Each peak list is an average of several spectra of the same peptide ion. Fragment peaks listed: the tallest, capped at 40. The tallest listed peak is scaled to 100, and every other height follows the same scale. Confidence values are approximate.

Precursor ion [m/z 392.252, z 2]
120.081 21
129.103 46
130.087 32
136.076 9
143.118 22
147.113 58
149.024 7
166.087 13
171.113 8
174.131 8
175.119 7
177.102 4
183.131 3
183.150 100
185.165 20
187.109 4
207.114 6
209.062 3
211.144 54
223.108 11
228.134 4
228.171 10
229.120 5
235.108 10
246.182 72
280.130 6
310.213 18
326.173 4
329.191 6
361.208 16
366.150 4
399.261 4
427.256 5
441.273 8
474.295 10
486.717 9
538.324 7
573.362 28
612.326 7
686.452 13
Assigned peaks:
y1 +K: 147.113
y2 +V: 246.182
y3 +D: 361.208
y4 +I: 474.295
y5 +V: 573.362
y6 +I: 686.452
b2 +PI: 211.144
b3 +V: 310.213
b5 +ID: 538.324
y1-H2O: 129.103
y1-NH3: 130.087
y2-H2O: 228.171
a2: 183.150
int. ID: 229.120
int. VIDV: 427.256
int. IVID: 441.273
Call: PIVIDVK
Conf.: confident
Modifications: none
Theoretical neutral mass: 782.4902 Da
Matched intensity: 71%
Residues whose order the peaks leave open: none

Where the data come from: The sample analysed here came from Escherichia coli. These are HCD spectra.